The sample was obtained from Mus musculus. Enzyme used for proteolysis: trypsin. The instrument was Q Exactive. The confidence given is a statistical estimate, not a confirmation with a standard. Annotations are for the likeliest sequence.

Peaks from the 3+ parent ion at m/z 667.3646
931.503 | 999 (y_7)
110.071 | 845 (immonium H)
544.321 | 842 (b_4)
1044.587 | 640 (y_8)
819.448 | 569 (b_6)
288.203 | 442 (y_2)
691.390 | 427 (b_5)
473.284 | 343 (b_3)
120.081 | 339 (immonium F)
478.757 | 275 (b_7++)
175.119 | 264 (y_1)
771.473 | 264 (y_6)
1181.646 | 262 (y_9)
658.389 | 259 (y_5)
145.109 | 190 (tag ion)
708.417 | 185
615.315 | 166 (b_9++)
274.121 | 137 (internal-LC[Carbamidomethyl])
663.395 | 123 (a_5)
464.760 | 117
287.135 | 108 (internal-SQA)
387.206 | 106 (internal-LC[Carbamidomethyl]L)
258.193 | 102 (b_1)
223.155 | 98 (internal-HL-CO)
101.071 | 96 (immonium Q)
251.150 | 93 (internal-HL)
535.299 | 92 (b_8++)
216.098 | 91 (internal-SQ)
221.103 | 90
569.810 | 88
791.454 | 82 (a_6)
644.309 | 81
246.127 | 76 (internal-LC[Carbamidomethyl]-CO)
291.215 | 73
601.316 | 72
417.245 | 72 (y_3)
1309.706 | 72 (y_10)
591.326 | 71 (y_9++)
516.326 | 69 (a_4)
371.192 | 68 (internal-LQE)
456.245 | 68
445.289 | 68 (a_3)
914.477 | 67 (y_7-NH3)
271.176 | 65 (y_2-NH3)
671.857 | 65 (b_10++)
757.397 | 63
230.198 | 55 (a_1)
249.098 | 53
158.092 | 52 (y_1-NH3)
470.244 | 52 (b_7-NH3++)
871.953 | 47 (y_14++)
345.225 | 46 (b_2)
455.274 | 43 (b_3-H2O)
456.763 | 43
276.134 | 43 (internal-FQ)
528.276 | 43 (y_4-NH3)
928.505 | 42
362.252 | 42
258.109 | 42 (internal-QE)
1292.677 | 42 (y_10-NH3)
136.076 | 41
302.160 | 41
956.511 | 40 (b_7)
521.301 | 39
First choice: [iTRAQ4plex]-ISQAFQHLC[Carbamidomethyl]LLQEIR 99%
Modifications: an iTRAQ 4-plex tag on the N-terminus and carbamidomethylation on C9
Molecular formula: C86[13C]3H146N25[15N]O24S
Monoisotopic mass: 1999.0795 Da
Precursor mass error: -3.8 ppm
Intensity explained: 89%
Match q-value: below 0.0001
Protein: Tektin-2 (Tekt2, Q922G7)
Position in protein: 155-169